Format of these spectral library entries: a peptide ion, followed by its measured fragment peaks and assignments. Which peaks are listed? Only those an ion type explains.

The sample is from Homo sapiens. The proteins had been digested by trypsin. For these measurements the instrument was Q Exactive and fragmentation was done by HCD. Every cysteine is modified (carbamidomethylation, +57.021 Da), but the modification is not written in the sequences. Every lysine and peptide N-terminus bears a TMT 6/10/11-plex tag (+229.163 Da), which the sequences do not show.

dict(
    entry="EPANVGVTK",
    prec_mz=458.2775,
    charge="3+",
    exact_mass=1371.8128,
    m_z=np.array([230.170, 283.140, 331.218, 359.213, 376.276, 456.266, 477.323, 499.308, 527.303, 576.392, 613.351, 633.414, 641.346, 712.420, 740.413, 780.410, 797.436]),
    intensity=np.array([68, 5, 14, 59, 53, 20, 88, 10, 40, 15, 17, 36, 100, 5, 6, 5, 22]),
    assignment=["tag ion", "internal PAN", "a1", "b1", "y1", "b2", "y2", "a3", "b3", "y3", "a4", "y4", "b4", "a5", "b5", "b6-NH3", "b6"]
)
P(correct): 99%

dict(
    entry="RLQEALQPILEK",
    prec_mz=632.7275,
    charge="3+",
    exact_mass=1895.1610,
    m_z=np.array([183.149, 211.144, 230.170, 376.276, 378.732, 414.250, 470.793, 505.318, 534.822, 618.402, 687.423, 731.487, 756.458, 810.468, 827.491, 828.543, 912.584, 940.579, 1040.640, 1068.635]),
    intensity=np.array([34, 16, 100, 88, 34, 47, 38, 58, 95, 97, 54, 32, 19, 14, 31, 74, 31, 42, 25, 40]),
    assignment=["internal PI-CO", "internal PI", "tag ion", "y1", "b4++", "b5++", "b6++", "y2", "b7++", "y3", "b10-H2O++", "y4", "b4", "b5-NH3", "b5", "y5", "a6", "b6", "a7", "b7"]
)
P(correct): 99%

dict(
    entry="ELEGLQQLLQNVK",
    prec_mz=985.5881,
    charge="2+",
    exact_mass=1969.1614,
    m_z=np.array([230.170, 300.156, 331.219, 359.214, 376.276, 472.299, 475.343, 589.386, 601.338, 658.360, 717.446, 743.453, 771.449, 830.529, 899.501, 943.617, 977.076, 1027.563, 1140.647, 1199.723, 1253.725, 1495.821]),
    intensity=np.array([100, 8, 26, 46, 88, 34, 30, 36, 43, 44, 27, 23, 40, 36, 29, 26, 38, 46, 25, 8, 20, 9]),
    assignment=["tag ion", "internal LEG", "a1", "b1", "y1", "b2", "y2", "y3", "b3", "b4", "y4", "a5", "b5", "y5", "b6", "y6", "p-NH3++", "b7", "b8", "y8", "b9", "b11"]
)
P(correct): 99%

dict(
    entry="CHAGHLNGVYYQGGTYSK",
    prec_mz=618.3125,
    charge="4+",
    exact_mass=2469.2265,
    m_z=np.array([136.076, 230.170, 271.140, 292.129, 359.513, 376.275, 390.201, 396.692, 453.233, 463.307, 510.255, 527.260, 529.760, 538.766, 579.789, 588.300, 598.296, 626.371, 655.318, 669.832, 727.418, 764.382, 766.429, 792.377, 823.450, 841.460, 905.460]),
    intensity=np.array([93, 29, 4, 4, 5, 37, 6, 39, 14, 92, 26, 11, 5, 100, 9, 57, 12, 28, 17, 26, 6, 5, 5, 11, 11, 11, 4]),
    assignment=["Imm-Y", "tag ion", "internal NGV", "internal YQ", "b8+++", "y1", "b1", "b5++", "b6++", "y2", "b7++", "b2", "b8-H2O++", "b8++", "b9-NH3++", "b9++", "b3", "y3", "b4", "b10++", "y4", "a5", "y5-H2O", "b5", "y6-H2O", "y6", "b6"]
)
P(correct): 99%